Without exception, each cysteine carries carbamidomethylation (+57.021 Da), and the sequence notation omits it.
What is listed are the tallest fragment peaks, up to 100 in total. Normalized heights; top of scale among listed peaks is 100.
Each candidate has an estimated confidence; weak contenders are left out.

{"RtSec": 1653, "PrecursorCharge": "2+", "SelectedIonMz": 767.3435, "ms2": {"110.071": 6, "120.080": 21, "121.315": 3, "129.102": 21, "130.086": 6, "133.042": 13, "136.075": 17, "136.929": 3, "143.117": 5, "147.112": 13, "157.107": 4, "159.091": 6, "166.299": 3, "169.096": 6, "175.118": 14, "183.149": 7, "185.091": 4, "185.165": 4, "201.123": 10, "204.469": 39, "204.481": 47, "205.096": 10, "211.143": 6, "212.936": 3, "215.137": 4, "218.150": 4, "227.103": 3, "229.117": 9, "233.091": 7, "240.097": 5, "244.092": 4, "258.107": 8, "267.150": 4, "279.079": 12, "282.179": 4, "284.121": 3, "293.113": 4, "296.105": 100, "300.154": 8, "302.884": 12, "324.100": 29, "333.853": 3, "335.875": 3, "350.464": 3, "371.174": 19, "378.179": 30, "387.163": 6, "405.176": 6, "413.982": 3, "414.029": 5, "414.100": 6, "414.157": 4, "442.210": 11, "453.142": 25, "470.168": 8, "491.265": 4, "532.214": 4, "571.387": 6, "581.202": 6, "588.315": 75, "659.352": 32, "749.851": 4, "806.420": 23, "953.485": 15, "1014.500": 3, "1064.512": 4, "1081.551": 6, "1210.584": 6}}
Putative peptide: CYEQFFAPICAK
Probability correct: 99%
Mods: only the fixed ones; Calculated mass: 1532.6792 Da; Share of listed intensity explained: 67%; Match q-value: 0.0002; Protein: LIM domain-binding protein 3 (Ldb3, Q9JKS4); Measured neutral mass: 1532.672 Da; Order not fixed by the main ion series: C1-Y2
Peak labels:
296.11  a2
588.32  y5
659.35  y6
378.18  y3
324.10  b2
453.14  b3
806.42  y7
129.10  y1-H2O
120.08  imm(F)
371.17  int PIC
136.08  imm(Y)
953.49  y8
147.11  y1
133.04  a1
442.21  int APIC
201.12  y2-NH3
258.11  int EQ
183.15  int PI-CO
387.16  int EQF-H2O
1210.58  y10
581.20  b4
1081.55  y9
169.10  int AP
405.18  int EQF
130.09  y1-NH3
211.14  int PI
240.10  int EQ-H2O
491.27  y4
1064.51  y9-NH3
218.15  y2
282.18  int API
293.11  int YE

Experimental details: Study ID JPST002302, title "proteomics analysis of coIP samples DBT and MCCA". Sample from Mus musculus. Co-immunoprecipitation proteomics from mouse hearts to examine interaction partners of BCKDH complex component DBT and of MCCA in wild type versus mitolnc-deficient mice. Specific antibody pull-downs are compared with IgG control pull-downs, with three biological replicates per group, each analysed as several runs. Recorded for this sample: treatment: anti-DBT antibody pull-down. Proteolytic enzyme: trypsin. The instrument was Q Exactive, and the fragmentation method was HCD.